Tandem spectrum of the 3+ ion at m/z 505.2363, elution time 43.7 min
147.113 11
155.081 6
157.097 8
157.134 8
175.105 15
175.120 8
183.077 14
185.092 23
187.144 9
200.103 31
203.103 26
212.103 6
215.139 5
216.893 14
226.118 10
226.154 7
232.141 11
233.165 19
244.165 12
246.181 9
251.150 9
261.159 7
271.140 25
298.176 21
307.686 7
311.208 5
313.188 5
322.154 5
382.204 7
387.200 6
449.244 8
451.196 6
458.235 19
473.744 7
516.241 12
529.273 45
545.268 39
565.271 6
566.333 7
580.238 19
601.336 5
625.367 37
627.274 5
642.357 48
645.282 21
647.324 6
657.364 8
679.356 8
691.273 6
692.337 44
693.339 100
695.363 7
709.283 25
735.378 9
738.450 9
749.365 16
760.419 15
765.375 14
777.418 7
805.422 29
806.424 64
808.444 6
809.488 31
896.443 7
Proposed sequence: SRLGDLYEEEM(ox)R
Match probability: 0.99
Mods: oxidation on M11
Error: -0.5 ppm
Protein match: Vimentin (VIM, P48616)
Location: 144-155
Stretches of unproven order: S1-D5
Annotation: 175.12 y1 | 322.15 y2 | 387.20 y3-CH4SO | 451.20 y3 | 516.24 y4-CH4SO | 529.27 b5 | 580.24 y4 | 627.27 y10-NH3++ | 642.36 b6 | 645.28 y5-CH4SO | 691.27 y5-H2O | 709.28 y5 | 805.42 b7

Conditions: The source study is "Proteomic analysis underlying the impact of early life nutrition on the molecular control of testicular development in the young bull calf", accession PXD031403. Origin (species): Bos taurus. Holstein bull calves were fed a high or moderate plane of nutrition for the first 12 weeks of life. Testes parenchyma proteomes were compared to see how early life nutrition affects testicular development. The sample: material: testes parenchyma. The proteins had been digested by trypsin. Note that the data were acquired on Q Exactive with HCD fragmentation.